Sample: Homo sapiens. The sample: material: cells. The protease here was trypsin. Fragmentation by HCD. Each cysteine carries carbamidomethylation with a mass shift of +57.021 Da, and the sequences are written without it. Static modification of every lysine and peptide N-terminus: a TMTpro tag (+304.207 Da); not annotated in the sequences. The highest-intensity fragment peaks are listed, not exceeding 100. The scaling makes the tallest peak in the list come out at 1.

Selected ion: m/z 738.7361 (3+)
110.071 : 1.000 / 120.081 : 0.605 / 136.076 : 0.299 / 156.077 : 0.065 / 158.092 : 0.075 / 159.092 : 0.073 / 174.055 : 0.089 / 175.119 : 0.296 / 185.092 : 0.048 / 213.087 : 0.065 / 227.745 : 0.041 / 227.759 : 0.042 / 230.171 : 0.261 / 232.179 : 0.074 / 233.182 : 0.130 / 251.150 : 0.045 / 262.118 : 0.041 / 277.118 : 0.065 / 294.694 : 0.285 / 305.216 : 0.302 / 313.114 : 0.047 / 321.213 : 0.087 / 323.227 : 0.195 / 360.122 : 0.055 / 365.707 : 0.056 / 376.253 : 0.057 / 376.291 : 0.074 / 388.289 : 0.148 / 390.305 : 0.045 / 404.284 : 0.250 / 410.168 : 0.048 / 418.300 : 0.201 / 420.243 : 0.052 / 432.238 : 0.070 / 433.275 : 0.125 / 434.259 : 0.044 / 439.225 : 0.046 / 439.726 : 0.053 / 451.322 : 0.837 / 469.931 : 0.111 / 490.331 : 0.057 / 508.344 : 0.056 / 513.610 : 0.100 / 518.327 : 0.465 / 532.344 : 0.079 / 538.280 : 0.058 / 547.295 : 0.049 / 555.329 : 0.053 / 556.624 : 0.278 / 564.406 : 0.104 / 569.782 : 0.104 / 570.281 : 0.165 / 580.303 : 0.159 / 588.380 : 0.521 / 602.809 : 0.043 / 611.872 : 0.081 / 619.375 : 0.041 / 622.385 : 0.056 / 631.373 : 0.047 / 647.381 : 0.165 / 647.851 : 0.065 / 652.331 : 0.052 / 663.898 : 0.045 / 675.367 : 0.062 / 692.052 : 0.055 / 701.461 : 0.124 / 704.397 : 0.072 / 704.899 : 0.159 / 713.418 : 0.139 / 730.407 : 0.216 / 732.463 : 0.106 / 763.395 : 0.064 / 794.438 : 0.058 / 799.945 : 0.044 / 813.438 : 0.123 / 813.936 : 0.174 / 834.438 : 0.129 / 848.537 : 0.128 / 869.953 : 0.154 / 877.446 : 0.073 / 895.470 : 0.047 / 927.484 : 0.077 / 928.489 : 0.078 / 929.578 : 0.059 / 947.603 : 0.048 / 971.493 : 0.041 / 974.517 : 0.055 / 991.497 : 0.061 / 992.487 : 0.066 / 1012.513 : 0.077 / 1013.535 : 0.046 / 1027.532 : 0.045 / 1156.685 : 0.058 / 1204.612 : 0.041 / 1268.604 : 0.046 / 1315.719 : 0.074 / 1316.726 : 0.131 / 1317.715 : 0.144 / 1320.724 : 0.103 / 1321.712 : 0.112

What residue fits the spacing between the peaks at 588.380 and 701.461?
The spacing comes out at 113.081. That corresponds to leucine or isoleucine (L/I), residue mass 113.084.

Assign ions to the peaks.
y1 = 451.322; y2 = 588.380; y2^2 = 294.694; y3 = 701.461; y4 = 848.537; y5 = 947.603; b1 = 404.284; b2 = 518.327; b4 = 730.407; b5 = 877.446; y8-17 = 1320.724; b6-64 = 927.484; a1 = 376.291; a2 = 490.331; int. PDM[Oxidation] = 360.122; Imm-H = 110.071; Imm-F = 120.081; intact tag = 305.216; b6-64 iso1 = 928.489

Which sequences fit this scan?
{"VNPDM[Oxidation]NFEVFIHK": 0.99}

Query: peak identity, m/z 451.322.
At m/z 451.322 the ion is y1, which denotes the last residue (K), charge 1+.

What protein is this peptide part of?
Ras-related GTP-binding protein C (RRAGC, Q9HB90), residues 167 to 179.

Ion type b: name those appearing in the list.
b1, b2, b4 and b5.

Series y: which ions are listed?
y1, y2, y3, y4 and y5.